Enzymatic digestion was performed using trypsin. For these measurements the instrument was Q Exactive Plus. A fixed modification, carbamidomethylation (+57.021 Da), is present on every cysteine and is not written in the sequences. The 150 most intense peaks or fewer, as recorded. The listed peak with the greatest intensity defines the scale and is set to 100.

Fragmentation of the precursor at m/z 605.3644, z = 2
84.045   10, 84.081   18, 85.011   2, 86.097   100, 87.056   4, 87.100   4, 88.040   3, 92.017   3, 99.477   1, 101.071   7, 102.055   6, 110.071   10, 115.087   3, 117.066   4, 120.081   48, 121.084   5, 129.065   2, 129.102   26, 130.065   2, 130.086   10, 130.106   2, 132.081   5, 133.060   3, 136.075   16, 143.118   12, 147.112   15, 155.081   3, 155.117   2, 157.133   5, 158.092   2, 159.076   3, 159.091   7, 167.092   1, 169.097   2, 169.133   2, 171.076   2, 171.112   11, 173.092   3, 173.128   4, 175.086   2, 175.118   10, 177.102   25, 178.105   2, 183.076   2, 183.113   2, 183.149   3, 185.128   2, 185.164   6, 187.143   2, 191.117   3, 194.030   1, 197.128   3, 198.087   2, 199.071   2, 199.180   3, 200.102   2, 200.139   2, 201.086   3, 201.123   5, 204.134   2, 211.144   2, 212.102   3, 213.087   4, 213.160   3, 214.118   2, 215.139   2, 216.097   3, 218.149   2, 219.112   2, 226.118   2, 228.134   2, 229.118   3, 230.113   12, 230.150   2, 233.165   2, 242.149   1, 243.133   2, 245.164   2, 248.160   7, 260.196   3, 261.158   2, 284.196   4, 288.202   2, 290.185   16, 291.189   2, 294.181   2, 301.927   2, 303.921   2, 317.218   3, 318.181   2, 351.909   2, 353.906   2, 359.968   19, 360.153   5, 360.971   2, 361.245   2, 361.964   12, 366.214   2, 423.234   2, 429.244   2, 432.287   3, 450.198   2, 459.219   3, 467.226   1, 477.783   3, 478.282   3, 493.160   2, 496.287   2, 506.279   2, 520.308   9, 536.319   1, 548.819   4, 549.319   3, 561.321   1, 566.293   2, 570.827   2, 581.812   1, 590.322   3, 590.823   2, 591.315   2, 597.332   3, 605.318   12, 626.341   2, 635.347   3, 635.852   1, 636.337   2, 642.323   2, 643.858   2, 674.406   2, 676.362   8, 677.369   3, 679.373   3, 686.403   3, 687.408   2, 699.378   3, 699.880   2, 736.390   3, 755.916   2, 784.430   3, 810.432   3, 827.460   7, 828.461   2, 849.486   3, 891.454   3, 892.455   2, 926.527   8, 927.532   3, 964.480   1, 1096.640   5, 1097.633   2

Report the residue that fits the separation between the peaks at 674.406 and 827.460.
With a residue mass of 153.054, histidine (H) with oxidation matches the gap of 153.054.

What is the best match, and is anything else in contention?
IGLVH[Oxidation]LEAITK, 90%

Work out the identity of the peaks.
147.112 y1+
248.160 y2+
361.245 y3+
561.321 y5+
674.406 y6+
827.460 y7+
926.527 y8+
520.308 y9++
1096.640 y10+
548.819 y10++
171.112 b2+
284.196 b3+
536.319 b5+
849.486 b8+
129.102 y1-H2O+
130.086 y1-NH3+
230.150 y2-H2O+
810.432 y7-NH3+
143.118 a2+
366.214 int. LVH[Oxidation]
423.234 int. GLVH[Oxidation]
467.226 int. H[Oxidation]LEA
84.045 imm. E-H2O
84.081 imm. K-NH3
86.097 imm. L/I
102.055 imm. E
110.071 imm. H
87.100 imm. L/I isotope
130.106 y1-H2O+ isotope
549.319 y10++ isotope
828.461 y7+ isotope
927.532 y8+ isotope

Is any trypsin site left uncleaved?
None.

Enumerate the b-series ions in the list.
b2, b3, b5 and b8.

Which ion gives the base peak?
At m/z 86.097: imm. L/I, corresponding to the immonium ion of leucine or isoleucine.